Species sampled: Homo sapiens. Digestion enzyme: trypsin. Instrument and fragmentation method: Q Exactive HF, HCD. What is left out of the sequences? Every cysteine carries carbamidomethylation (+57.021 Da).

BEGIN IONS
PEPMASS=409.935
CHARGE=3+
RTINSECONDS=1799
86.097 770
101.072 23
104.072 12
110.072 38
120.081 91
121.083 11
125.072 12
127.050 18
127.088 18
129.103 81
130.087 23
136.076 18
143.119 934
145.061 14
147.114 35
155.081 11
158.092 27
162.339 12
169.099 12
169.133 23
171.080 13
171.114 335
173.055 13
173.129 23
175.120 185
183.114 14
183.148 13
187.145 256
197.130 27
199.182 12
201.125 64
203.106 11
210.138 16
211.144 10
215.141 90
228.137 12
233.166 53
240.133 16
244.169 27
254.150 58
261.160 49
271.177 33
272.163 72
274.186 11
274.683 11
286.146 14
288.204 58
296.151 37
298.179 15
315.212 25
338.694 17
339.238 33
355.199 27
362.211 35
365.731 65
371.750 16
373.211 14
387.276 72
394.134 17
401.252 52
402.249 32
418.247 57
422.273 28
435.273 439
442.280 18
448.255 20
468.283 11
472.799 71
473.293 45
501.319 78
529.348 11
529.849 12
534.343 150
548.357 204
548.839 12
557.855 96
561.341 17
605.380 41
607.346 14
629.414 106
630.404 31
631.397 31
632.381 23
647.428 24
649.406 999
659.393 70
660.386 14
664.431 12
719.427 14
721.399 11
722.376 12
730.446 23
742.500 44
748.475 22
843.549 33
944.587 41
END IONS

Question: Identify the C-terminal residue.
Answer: Arginine, symbol R.

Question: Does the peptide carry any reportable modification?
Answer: No, none to report.

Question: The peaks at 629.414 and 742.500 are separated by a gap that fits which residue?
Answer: Subtraction gives 113.086, which matches the residue mass of leucine or isoleucine (L/I) (113.084).

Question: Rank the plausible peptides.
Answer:
- LGITTIKVNIR (confidence 0.99)

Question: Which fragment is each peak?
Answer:
imm. L/I: 86.097
a2: 143.119
y1-NH3: 158.092
b2: 171.114
y1: 175.120
int(IT-CO): 187.145
int(IT-H2O): 197.130
int(TT): 203.106
int(IT): 215.141
int(NI): 228.137
int(GIT-H2O): 254.150
y2-NH3: 271.177
int(GIT): 272.163
y2: 288.204
y5^2+: 315.212
y6^2+: 371.750
int(GITT): 373.211
y3: 402.249
y7^2+: 422.273
b5-H2O: 468.283
y8^2+: 472.799
y4: 501.319
y9^2+: 529.348
y9^2+ M+1: 529.849
y10^2+: 557.855
y5: 629.414
y6: 742.500
y7: 843.549
y8: 944.587

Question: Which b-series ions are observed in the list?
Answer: b2.

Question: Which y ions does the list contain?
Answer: y1, y2, y3, y4, y5, y6, y7, y8, y9 and y10.

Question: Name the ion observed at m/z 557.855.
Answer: m/z 557.855 corresponds to y10^2+, i.e. the last 10 residues (GITTIKVNIR), charge 2+.

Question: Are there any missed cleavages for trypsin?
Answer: The enzyme failed to cut after K7, giving a count of 1.